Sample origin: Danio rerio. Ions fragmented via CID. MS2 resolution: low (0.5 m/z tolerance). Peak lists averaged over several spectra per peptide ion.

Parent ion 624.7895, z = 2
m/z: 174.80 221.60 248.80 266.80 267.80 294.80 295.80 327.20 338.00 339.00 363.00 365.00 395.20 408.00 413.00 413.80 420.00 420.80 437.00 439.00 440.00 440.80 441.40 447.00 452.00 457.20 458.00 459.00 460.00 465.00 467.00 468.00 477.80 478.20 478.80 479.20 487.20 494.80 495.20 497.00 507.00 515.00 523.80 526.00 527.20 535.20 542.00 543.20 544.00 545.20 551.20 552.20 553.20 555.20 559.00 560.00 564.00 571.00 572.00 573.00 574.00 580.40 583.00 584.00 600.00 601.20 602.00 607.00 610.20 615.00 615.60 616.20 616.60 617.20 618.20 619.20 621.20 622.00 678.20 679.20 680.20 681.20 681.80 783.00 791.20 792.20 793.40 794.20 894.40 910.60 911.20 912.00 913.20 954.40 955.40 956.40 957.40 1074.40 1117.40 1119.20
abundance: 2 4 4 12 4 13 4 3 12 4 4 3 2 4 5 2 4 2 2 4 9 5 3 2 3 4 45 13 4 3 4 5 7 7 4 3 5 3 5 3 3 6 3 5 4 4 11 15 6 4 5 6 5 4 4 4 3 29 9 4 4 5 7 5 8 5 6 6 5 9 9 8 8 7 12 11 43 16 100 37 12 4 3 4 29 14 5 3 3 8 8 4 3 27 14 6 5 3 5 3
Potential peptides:
* MYYLGPGEYR	almost certain
Formula: C58H81N13O16S; Calculated mass: 1247.5645 Da; Cleavages seen: 8 of 9
Peak identities: y2 338.00, y3 467.00, y5 621.20, y6 678.20, y7 791.20, y8 954.40, y9 1117.40, b2 294.80, b3 458.00, b4 571.00, b8 911.20, b9 1074.40, b3-H2O 440.00, b5-H2O 610.20, precursor-H2O(2+) 615.60, b3 M+1 459.00, b4 M+1 572.00, y6 M+1 679.20, y7 M+1 792.20, y8 M+1 955.40